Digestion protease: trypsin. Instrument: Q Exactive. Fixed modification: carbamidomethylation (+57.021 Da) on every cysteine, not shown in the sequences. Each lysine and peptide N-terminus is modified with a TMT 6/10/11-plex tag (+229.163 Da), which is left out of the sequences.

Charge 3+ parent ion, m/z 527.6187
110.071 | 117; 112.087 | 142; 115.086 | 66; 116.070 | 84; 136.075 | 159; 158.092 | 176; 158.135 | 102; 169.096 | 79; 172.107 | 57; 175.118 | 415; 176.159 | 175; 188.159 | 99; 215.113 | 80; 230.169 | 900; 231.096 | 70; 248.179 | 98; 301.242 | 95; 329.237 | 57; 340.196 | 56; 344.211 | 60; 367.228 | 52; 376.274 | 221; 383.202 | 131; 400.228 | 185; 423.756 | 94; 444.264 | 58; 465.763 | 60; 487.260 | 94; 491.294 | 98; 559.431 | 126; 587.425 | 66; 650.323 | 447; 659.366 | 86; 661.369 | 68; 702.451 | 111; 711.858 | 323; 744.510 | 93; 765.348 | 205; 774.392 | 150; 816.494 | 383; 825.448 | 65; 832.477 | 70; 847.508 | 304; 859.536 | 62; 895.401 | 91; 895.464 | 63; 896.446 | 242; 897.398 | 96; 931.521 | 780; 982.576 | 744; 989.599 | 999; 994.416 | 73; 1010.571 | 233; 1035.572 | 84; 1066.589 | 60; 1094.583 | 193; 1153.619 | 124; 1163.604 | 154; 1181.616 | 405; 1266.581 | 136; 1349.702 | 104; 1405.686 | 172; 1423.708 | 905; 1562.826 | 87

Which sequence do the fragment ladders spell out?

Converting the precursor at m/z 527.6187 (3+) to neutral mass gives 1579.834 Da.

y-ion ladder, read starting at the C-terminus, from H2O plus a proton (19.018):
y1 175.118: +156.100 = R
y ion 400.228: +225.110 = a gap that fits P + Q (order open)
y ion 487.260: +87.032 = S
y ion 650.323: +163.063 = Y
y ion 765.348: +115.025 = D
y ion 994.416: +229.068 = a gap that fits D + N (order open)
From the last y ion up to MH+: 586.43 = K(+229.16) with the terminal +229.16

b ions read from the N-terminal end; the starting point is a proton (1.007):
b1 587.425: +586.418 = K(+229.16) with the terminal +229.16
b3 816.494: +229.069 = a gap that fits D + N (order open)
b4 931.521: +115.027 = D
b5 1094.583: +163.062 = Y
b6 1181.616: +87.033 = S
b8 1349.702: +168.086 = a gap that fits A + P (order open)
From the final b ion to the full peptide (MH+, water subtracted): 213.13 = a gap that fits G + R, or N + V (order open)

Across the two ladders, b 1349.702 to the complement of y 175.118: 57.03 = G

Combined: K<gap 229.069>DYS<gap 168.086>GR. These steps give only the mass of each gap.

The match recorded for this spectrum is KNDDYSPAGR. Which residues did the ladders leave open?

Gap 229.069 -> ND (229.070)
Gap 168.086 -> PA (168.090)
The peptide's calculated mass is 1579.836 Da.

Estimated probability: 0.99
Marked peaks: 112.09 immonium R-NH3, 136.08 immonium Y, 158.09 y1-NH3, 175.12 y1, 215.11 y2-NH3, 230.17 intact tag, 383.20 y4-NH3, 400.23 y4, 487.26 y5, 559.43 a1, 587.43 b1, 650.32 y6, 765.35 y7, 816.49 b3, 931.52 b4, 994.42 y9, 1066.59 a5, 1094.58 b5, 1153.62 a6, 1163.60 b6-H2O, 1181.62 b6, 1349.70 b8